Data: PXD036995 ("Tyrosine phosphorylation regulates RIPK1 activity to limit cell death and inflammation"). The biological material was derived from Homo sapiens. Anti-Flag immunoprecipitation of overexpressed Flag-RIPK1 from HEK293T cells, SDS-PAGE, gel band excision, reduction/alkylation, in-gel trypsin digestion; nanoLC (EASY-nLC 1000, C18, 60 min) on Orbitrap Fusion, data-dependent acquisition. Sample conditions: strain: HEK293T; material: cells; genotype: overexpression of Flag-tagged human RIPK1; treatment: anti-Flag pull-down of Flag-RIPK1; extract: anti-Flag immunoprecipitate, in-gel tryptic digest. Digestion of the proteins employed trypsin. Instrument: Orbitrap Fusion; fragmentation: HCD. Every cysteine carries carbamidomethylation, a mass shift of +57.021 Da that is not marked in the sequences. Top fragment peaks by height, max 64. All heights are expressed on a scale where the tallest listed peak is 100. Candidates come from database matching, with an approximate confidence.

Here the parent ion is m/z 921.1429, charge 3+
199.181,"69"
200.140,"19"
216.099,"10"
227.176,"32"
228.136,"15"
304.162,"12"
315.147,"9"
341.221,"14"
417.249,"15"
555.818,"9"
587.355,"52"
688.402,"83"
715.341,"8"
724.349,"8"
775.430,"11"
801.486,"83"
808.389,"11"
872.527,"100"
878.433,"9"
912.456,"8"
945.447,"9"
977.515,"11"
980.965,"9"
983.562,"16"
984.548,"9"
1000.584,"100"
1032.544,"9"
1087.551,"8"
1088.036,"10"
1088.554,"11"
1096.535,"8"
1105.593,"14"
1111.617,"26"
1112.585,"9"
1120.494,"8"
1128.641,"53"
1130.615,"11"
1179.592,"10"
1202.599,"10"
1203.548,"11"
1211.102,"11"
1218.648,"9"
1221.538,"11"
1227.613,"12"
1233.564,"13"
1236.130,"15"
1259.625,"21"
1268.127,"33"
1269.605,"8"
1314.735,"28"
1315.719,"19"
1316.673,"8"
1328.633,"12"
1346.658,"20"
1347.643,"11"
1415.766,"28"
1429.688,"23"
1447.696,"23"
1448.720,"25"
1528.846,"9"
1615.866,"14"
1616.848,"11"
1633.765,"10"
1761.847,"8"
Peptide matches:
1. IINTEQYM(ox)HSLTWQQALTGLLER: near certain, 99%
Molecular formula: C122H193N33O38S
Theoretical neutral mass: 2760.3905 Da
Error: +5.9 ppm
Share of listed intensity explained: 81%
Backbone bonds with an ion: 14 of 22
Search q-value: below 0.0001
Protein match: 5'-nucleotidase domain-containing protein 2 (NT5DC2, Q9H857)
Protein positions: 388-410
Organism: Homo sapiens
Observed mass: 2760.407 Da
Residues whose order the peaks leave open: T4-H9, G19-L20, E22-R23
Annotation: 1000.584 y9 | 872.527 y8 | 688.402 y6 | 801.486 y7 | 199.181 a2 | 1128.641 y10 | 587.355 y5 | 1268.127 y21^2+ | 227.176 b2 | 1314.735 y11 | 1415.766 y12 | 1111.617 y10-17 | 1447.696 b12 | 1429.688 b12-18 | 1259.625 y21-17^2+ | 1346.658 b11 | 200.140 int(IN-28) | 983.562 y9-17 | 417.249 y3 | 1236.130 y21-64^2+ | 228.136 int(IN) | 1615.866 y14 | 341.221 b3 | 1233.564 b10 | 304.162 y2 | 1328.633 b11-18 | 808.389 b13-18^2+ | 1211.102 y20^2+ | 1088.036 b18^2+ | 216.099 int(NT) | 1633.765 b13 | 1202.599 y20-17^2+ | 555.818 y10-18^2+ | 945.447 b15^2+ | 315.147 int(WQ) | 1528.846 y13 | 980.965 b16^2+ | 1087.551 y18-17^2+ | 724.349 b12^2+ | 1761.847 b14 | 715.341 b12-18^2+